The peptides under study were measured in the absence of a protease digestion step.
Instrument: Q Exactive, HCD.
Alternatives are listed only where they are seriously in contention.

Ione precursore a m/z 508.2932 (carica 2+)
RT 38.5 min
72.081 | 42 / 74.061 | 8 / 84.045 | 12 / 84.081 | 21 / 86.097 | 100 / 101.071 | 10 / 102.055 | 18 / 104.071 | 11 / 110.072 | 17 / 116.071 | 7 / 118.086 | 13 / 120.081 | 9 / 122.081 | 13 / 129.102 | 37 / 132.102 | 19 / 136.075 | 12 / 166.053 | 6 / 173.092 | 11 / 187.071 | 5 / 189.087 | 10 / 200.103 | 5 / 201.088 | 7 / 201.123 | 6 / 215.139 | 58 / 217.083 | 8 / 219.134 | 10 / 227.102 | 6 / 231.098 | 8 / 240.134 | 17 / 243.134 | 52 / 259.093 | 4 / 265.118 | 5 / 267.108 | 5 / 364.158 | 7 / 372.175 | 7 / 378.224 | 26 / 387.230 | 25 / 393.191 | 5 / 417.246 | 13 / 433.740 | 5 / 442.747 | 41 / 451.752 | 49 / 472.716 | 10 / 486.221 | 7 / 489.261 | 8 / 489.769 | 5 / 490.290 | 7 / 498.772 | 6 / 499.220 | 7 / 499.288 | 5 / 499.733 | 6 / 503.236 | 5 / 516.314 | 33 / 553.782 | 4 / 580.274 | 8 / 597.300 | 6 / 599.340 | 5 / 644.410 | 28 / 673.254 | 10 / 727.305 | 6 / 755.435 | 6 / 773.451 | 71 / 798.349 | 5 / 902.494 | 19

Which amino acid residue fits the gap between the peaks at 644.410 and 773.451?
The distance between the peaks is 129.041, which fits the residue mass of glutamate (E), 129.043.

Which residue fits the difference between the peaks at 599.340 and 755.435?
The difference is 156.095, which corresponds to arginine (R), residue mass 156.101.

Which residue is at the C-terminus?
L/I, that is, leucine or isoleucine.

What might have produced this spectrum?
{"LEEKVREL": "99%"}

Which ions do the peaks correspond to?
* 72.081 = immonium V
* 84.045 = immonium E-H2O
* 84.081 = immonium K-NH3
* 86.097 = immonium L/I
* 102.055 = immonium E
* 132.102 = y1
* 215.139 = a2
* 231.098 = internal EE-CO
* 243.134 = b2
* 259.093 = internal EE
* 372.175 = b3
* 378.224 = b6 2+
* 387.230 = y6 2+
* 417.246 = y3
* 433.740 = b7-H2O 2+
* 442.747 = b7 2+
* 451.752 = y7 2+
* 499.288 = parent-H2O 2+
* 516.314 = y4
* 599.340 = b5
* 644.410 = y5
* 755.435 = b6
* 773.451 = y6
* 902.494 = y7

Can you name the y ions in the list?
y1, y3, y4, y5, y6 and y7.